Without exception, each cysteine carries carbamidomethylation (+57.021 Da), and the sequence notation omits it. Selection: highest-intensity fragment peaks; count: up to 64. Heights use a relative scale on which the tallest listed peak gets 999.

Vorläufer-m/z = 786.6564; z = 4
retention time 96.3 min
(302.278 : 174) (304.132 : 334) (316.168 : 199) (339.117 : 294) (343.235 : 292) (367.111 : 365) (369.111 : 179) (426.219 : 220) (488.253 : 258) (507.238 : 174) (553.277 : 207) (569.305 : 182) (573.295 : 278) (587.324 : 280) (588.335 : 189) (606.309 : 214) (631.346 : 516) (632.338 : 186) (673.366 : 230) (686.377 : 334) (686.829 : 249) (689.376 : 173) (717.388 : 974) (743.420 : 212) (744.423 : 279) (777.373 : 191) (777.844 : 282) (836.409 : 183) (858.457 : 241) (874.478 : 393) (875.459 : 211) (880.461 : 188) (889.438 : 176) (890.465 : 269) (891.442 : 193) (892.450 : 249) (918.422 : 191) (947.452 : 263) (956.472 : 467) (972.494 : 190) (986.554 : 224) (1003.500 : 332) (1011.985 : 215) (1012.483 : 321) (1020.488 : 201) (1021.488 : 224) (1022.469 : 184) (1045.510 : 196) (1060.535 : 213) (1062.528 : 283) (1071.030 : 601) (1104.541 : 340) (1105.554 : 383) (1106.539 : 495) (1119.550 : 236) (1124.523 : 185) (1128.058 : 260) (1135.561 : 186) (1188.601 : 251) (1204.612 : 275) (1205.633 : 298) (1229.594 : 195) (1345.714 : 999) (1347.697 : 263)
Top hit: TAMLAVVGFLTQENWHPLYNGGLSSNPVK (prob. 0.99)
Formula: C143H219N37O41S; Monoisotopic mass: 3142.5910 Da; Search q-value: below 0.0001; Observed mass: 3142.596 Da
Identified fragments: 343.24 y(3), 631.35 y(6), 316.17 y(6)++, 744.42 y(7), 858.46 y(9), 972.49 y(10), 1135.56 y(11), 1345.71 y(13), 673.37 y(13)++, 956.47 y(17)++, 1020.49 y(18)++, 1071.03 y(19)++, 1229.59 y(22)++, 304.13 b(3), 488.25 b(5), 587.32 b(6), 686.38 b(7), 743.42 b(8), 890.47 b(9), 947.45 y(17)-H2O++, 1011.99 y(18)-NH3++, 1062.53 y(19)-NH3++, 569.31 b(6)-H2O, 891.44 b(16)-NH3++, 1012.48 y(18)-NH3++ M+1

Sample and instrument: The sample was prepared from Ectocarpus siliculosus. Sample details: strain: Ec32; material: histones from isolated nuclei; extract: acid-extracted histones, SDS-PAGE gel band, protease digest. Cleavage enzyme: trypsin. MS instrument: Q Exactive HF-X | fragmentation: HCD.